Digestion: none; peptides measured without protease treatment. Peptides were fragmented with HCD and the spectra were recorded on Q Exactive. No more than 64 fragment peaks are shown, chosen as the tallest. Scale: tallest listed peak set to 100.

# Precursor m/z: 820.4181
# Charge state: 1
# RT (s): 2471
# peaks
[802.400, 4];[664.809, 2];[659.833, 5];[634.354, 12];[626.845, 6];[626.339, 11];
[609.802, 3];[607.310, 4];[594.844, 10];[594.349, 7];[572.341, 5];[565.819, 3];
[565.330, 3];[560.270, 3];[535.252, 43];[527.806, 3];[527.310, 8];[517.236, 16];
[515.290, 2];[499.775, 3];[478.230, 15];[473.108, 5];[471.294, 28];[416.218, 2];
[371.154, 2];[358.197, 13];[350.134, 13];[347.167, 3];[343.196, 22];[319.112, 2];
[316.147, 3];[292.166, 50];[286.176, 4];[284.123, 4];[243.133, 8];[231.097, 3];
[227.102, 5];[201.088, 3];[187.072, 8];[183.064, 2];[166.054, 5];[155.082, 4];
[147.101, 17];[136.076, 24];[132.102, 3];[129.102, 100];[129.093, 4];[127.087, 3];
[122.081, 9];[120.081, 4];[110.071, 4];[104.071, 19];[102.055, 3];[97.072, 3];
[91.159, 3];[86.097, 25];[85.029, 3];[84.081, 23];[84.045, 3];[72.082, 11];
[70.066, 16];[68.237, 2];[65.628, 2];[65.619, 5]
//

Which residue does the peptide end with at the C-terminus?
That is leucine or isoleucine (L/I).

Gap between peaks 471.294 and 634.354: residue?
The residue mass of tyrosine (Y) is 163.063, which matches the gap of 163.060.

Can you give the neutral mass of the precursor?
Computed: 819.411 Da. Method: (m/z − 1.00728) × 1.

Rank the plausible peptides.
GEYKGPGL - high, 99%

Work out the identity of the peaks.
P immonium: 70.066
E-H2O immonium: 84.045
K-NH3 immonium: 84.081
L/I immonium: 86.097
E immonium: 102.055
y1: 132.102
Y immonium: 136.076
b2: 187.072
y3: 286.176
y4: 343.196
b3: 350.134
y5: 471.294
b4: 478.230
b5-H2O: 517.236
b5: 535.252
y6: 634.354
precursor-H2O: 802.400

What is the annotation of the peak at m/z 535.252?
m/z 535.252 is labelled b5, which refers to the first 5 residues (GEYKG), charge 1+.

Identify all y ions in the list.
y1, y3, y4, y5 and y6.

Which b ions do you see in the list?
b2, b3, b4 and b5.

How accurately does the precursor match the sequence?
The theoretical value, m/z 820.4199, yields a relative error of -2.2 ppm.